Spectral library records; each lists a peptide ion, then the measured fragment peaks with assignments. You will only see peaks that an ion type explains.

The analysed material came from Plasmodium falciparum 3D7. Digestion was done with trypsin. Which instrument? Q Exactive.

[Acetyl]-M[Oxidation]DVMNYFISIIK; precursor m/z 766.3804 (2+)
120.08|2 imm. F
129.10|3 y1-H2O
130.09|4 y1-NH3
147.11|8 y1
162.06|9 a1
187.11|17 DV-CO internal
190.05|100 b1
201.12|3 IS internal
215.10|4 DV internal
241.08|4 b2-CH4SO
242.19|1 y2-H2O
246.09|4 MN internal
260.20|13 y2
278.11|3 NY internal
287.07|5 b2-H2O
305.08|71 b2
311.14|2 YF internal
330.18|2 FIS-H2O internal
340.15|2 b3-CH4SO
348.19|1 FIS internal
373.28|5 y3
376.15|28 a3
386.14|4 b3-H2O
404.15|37 b3
409.15|7 MNY internal
425.18|8 NYF internal
460.31|30 y4
535.19|4 b4
556.22|4 MNYF internal
573.40|14 y5
720.47|18 y6
748.29|3 b6-CH4SO
812.30|23 b6
883.53|16 y7
997.57|32 y8
1111.58|2 y9-NH3
1128.61|58 y9
1227.69|7 y10
1342.70|20 y11
ID confidence: 99%

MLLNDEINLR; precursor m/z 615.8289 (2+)
158.09|1 y1-NH3
175.12|10 y1
199.18|6 LL-CO internal
200.14|1 LN-CO internal
217.14|100 a2
227.17|3 LL internal
228.13|7 LN internal
230.08|1 ND internal
245.13|51 b2
288.20|6 y2
340.20|2 b3-H2O
358.22|2 b3
359.12|2 NDE internal
385.22|2 y3-NH3
402.25|14 y3
472.20|3 LNDE internal
515.33|22 y4
644.37|33 y5
759.40|35 y6
856.42|12 y7-NH3
873.44|74 y7
969.49|4 y8-NH3
986.52|86 y8
1099.61|11 y9
ID confidence: 99%

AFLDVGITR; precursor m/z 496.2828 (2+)
143.12|2 GI-CO internal
158.09|1 y1-NH3
171.11|3 GI internal
175.12|14 y1
191.12|78 a2
197.13|1 IT-H2O internal
201.12|3 LD-CO internal
215.14|1 IT internal
219.11|45 b2
229.12|7 LD internal
233.16|7 FL-CO internal
261.16|3 FL internal
272.12|2 DVG internal
276.17|4 y2
332.20|2 b3
376.18|4 FLD internal
385.21|2 LDVG internal
389.25|3 y3
446.27|49 y4
545.34|84 y5
643.35|3 y6-NH3
660.37|98 y6
773.45|100 y7
ID confidence: 99%

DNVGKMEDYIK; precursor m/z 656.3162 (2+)
129.10|25 y1-H2O
130.09|23 y1-NH3
136.08|19 imm. Y
147.11|42 y1
186.12|10 GK internal
202.08|4 a2
212.07|17 b2-H2O
213.05|6 b2-NH3
230.08|100 b2
260.20|8 y2
285.19|6 VGK internal
329.14|6 b3
376.12|6 MED internal
423.26|15 y3
492.25|7 y8(2+)
538.29|11 y4
541.78|6 y9(2+)
798.37|30 y6
983.49|46 y8
ID confidence: 99%